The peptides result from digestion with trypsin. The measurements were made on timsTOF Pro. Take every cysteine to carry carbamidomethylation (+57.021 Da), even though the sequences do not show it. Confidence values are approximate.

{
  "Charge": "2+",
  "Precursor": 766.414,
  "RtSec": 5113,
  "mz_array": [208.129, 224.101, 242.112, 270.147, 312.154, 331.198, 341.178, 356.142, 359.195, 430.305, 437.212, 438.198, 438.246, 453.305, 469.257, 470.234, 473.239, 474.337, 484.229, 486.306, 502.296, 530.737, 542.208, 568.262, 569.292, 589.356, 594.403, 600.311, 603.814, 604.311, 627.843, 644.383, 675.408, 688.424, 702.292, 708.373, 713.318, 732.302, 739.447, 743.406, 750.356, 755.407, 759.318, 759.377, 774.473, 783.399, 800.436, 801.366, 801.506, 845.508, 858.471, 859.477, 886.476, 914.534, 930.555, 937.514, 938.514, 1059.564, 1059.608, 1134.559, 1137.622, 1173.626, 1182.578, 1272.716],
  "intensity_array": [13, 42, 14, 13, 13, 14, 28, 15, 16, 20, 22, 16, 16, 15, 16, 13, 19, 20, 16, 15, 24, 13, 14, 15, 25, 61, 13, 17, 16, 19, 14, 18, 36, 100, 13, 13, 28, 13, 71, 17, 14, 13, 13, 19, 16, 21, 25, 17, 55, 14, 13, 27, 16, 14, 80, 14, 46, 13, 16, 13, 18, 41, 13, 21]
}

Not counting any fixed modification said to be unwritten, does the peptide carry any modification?
No, there is none to report.

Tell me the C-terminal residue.
Lysine, written K.

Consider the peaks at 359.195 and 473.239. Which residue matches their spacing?
Measured gap 114.044 versus residue mass 114.043: a match to asparagine (N).

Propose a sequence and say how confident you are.
ATSVNEELVDTLLK
Assignment confidence: very high
Runners-up: n/a

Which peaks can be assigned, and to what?
474.337 y4, 589.356 y5, 688.424 y6, 801.506 y7, 930.555 y8, 1059.608 y9, 1173.626 y10, 1272.716 y11, 359.195 b4, 473.239 b5, 627.843 y11-H2O(2+), 242.112 b3-H2O, 341.178 b4-H2O, 713.318 b7-H2O, 331.198 a4

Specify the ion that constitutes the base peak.
m/z 688.424 is identified as y6, representing the last 6 residues (VDTLLK), charge 1+.